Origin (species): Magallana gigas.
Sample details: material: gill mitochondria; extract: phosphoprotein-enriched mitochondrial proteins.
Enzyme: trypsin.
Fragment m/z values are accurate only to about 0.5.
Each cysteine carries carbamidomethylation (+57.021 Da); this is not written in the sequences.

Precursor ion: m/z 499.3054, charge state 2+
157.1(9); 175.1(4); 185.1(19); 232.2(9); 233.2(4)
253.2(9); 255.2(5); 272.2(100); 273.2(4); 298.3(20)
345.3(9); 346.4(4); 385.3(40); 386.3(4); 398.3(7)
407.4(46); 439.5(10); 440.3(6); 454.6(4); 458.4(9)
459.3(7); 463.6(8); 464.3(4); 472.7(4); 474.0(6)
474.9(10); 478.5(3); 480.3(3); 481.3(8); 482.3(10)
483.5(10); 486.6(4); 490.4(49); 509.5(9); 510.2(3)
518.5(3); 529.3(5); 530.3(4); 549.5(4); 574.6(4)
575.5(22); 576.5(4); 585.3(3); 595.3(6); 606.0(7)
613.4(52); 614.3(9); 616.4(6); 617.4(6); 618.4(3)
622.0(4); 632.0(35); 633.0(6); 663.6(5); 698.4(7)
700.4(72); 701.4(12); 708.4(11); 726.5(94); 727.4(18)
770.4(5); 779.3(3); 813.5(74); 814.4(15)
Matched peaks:
mz,ion
175.1,y1 +R
272.2,y2 +P
613.4,y5 +DLI
700.4,y6 +S
813.5,y7 +L
407.4,y7^2
185.1,b2 +AL
298.3,b3 +L
726.5,b7
255.2,y2-NH3
480.3,y4-H2O
482.3,b5-H2O
708.4,b7-H2O
157.1,a2 or y1-H2O
385.3,y3 or b4
490.4,p-H2O^2
614.3,y5 13C
701.4,y6 13C
727.4,b7 13C
814.4,y7 13C
Candidate sequences:
- ALLSDLIPR | 99%
PTMs: none; Calculated monoisotopic mass: 996.5968 Da; Error: -0.5 ppm; Backbone bonds with an ion: 5 of 8; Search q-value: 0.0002